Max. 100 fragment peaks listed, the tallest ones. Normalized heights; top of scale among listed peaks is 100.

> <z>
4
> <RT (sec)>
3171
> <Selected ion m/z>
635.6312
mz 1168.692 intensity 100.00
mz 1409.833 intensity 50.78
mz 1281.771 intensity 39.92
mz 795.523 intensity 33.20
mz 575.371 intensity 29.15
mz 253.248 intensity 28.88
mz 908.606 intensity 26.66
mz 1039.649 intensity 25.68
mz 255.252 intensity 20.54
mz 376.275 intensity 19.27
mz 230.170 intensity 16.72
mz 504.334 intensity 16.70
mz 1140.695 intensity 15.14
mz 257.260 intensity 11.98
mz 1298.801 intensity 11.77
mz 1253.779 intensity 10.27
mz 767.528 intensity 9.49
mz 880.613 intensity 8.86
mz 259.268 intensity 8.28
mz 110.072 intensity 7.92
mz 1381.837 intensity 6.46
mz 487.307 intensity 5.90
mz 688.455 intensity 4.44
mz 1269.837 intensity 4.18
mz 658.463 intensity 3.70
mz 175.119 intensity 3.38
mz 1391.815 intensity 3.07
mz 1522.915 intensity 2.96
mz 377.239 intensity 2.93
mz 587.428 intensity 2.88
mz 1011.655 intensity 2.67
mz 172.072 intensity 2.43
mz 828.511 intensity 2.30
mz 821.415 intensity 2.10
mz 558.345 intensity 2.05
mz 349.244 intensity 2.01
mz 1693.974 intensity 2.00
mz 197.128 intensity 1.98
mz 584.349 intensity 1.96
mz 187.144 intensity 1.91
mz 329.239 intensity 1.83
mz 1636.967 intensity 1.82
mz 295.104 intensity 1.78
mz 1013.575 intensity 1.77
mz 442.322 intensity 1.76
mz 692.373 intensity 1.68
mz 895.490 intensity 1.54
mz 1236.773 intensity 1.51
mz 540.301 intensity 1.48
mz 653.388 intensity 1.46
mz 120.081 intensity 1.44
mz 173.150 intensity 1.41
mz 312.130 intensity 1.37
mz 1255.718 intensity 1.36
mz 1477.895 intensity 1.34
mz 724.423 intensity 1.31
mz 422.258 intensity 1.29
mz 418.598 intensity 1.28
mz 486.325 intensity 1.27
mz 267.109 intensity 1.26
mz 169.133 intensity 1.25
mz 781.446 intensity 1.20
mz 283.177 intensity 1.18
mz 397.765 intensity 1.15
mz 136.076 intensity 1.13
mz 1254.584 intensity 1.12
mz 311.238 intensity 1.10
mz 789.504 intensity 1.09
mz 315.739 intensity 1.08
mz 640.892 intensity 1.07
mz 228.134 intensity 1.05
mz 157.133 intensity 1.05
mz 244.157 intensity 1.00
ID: [TMT6plex]-K[TMT6plex]AHIMEIQINGGTIAQK[TMT6plex]
P(correct): 0.99
Formula: C104[13C]12H198N27[15N]3O30S | Theoretical neutral mass: 2538.4924 Da | Mass error: +1.3 ppm | Matched intensity: 77% | Bond coverage: 16 of 16 | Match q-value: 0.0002 | Protein match: 60S ribosomal protein L3 (KIW84_065169, A0A9D4WFY5) | Residues: 178-194 | Taxon: Pisum sativum | Measured neutral mass: 2538.496 Da | Order not fixed by the main ion series: none
Peaks accounted for: b6 (1168.692) | b8 (1409.833) | b7 (1281.771) | b3 (795.523) | y3 (575.371) | b4 (908.606) | b5 (1039.649) | y1 (376.275) | intact tag (230.170) | y2 (504.334) | a6 (1140.695) | a7 (1253.779) | a3 (767.528) | a4 (880.613) | imm H (110.072) | a8 (1381.837) | y2-NH3 (487.307) | y4 (688.455) | b2 (658.463) | b8-H2O (1391.815) | b9 (1522.915) | b1 (587.428) | a5 (1011.655) | NG internal (172.072) | y6-H2O (828.511) | y3-NH3 (558.345) | b11 (1693.974) | b10 (1636.967) | y2-H2O (486.325) | y5 (789.504) | IN internal (228.134) | y2-NH3^2 (244.157)

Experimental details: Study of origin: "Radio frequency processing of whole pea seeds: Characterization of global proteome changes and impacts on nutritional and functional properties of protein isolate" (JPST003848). The sample originates from Lathyrus oleraceus subsp. oleraceus. The sample: material: seed protein isolate. Digestion enzyme: trypsin. The experiment used Q Exactive as its mass spectrometer.